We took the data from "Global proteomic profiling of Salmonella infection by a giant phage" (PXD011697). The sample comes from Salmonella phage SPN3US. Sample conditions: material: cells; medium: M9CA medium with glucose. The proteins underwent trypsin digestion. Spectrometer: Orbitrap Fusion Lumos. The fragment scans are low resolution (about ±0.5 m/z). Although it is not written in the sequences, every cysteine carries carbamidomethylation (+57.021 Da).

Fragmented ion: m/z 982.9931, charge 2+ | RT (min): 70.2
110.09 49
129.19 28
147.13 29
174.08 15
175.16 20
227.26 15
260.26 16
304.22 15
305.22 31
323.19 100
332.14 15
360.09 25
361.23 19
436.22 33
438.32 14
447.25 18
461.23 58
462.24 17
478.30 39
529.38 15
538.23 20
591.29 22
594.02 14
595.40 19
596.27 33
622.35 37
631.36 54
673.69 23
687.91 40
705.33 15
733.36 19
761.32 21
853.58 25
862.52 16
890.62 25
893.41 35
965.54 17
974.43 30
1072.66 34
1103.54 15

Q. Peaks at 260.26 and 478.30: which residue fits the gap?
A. The peaks are 218.04 apart, matching tryptophan (W) with dioxidation with residue mass 218.07.

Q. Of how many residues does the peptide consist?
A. Its length is 16 residues.

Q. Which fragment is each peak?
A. y1 = 147.13, y2 = 260.26, y3 = 478.30, y4 = 591.29, y7 = 862.52, y9 = 1072.66, y14^2+ = 890.62, b3 = 323.19, b4 = 436.22, b5 = 596.27, b6 = 733.36, b7 = 893.41, b9 = 1103.54, b11^2+ = 631.36, b12^2+ = 687.91, b14^2+ = 853.58, y1-18 = 129.19, y3-17 = 461.23, b3-18 = 305.22, a6 = 705.33, imm(H) = 110.09, y3-17 isotope = 462.24

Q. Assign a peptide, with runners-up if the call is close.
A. NAHICHCPITGLIW[+31.9898]IK (90%)

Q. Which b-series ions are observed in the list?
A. b3, b4, b5, b6, b7, b9, b11, b12 and b14.

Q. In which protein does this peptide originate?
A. Putative major capsid protein (SPN3US_0075, G5DEG8), residues 703 to 718.

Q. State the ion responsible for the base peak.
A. It is b3 at m/z 323.19: the first 3 residues (NAH), charge 1+.